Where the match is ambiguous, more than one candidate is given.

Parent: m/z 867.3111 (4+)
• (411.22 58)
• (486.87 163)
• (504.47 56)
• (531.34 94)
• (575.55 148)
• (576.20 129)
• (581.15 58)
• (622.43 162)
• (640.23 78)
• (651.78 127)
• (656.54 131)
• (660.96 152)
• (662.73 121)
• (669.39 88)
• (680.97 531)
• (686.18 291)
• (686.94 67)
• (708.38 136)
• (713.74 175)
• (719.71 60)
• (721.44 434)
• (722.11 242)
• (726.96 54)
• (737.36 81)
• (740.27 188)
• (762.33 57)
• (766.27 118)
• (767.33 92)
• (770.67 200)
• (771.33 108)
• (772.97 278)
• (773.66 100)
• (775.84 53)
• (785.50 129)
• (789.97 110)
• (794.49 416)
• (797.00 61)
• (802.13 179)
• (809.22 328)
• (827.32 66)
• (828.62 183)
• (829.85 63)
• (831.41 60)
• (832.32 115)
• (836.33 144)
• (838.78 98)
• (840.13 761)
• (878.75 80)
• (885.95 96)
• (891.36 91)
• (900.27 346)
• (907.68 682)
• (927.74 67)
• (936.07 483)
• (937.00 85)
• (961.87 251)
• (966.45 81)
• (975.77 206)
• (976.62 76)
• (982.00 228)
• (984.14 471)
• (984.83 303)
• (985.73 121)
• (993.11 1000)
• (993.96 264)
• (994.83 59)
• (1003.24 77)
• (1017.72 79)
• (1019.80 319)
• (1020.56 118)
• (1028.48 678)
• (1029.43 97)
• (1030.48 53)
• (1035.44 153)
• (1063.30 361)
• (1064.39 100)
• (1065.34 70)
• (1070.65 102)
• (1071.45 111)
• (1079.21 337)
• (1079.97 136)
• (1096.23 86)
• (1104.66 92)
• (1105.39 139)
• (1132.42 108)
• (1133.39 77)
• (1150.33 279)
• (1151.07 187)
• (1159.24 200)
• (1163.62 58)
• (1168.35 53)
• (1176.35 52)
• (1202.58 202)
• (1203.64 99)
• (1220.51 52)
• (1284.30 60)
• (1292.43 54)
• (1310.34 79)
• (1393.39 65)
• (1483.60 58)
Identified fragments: 531.34 [y4] | 622.43 [y9++] | 936.07 [y14++] | 993.11 [y15++ +N] | 1028.48 [y16++ +A] | 686.18 [y16+++] | 1079.21 [y17++ +T] | 719.71 [y17+++] | 1159.24 [y18++ +C(+57.02)] | 1202.58 [y19++ +S] | 802.13 [y19+++] | 1284.30 [y20++ +Y] | 982.00 [y23+++ +TDC(+57.02)] | 740.27 [b6] | 900.27 [b7 +C(+57.02)] | 1063.30 [b8 +Y] | 1150.33 [b9 +S] | 1310.34 [b10 +C(+57.02)] | 766.27 [y6-NH3] | 722.11 [b6-H2O] | 1132.42 [b9-H2O] | 1292.43 [b10-H2O] | 1393.39 [b11-H2O] | 789.97 [b13-H2O++] | 1064.39 [b8 isotope]
Proposed sequence: C(+39.99)DQHTDC(+57.02)YSC(+57.02)TANTNDC(+57.02)HWC(+57.02)NDHC(+57.02)VPR - favoured, 70% or anything else - outside chance, 30%
Observed mass: 3465.215 Da

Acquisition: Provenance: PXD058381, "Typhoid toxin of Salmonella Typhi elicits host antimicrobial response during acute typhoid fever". The analysed material came from Homo sapiens. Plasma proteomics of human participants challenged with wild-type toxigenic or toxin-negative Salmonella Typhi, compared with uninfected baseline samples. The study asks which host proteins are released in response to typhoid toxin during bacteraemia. Recorded for this sample: material: blood plasma, immunodepleted of 14 abundant proteins. The proteins had been digested by trypsin. Instrument: LTQ Orbitrap Elite, CID. Fragments were measured at unit resolution, so match them within 0.5 m/z.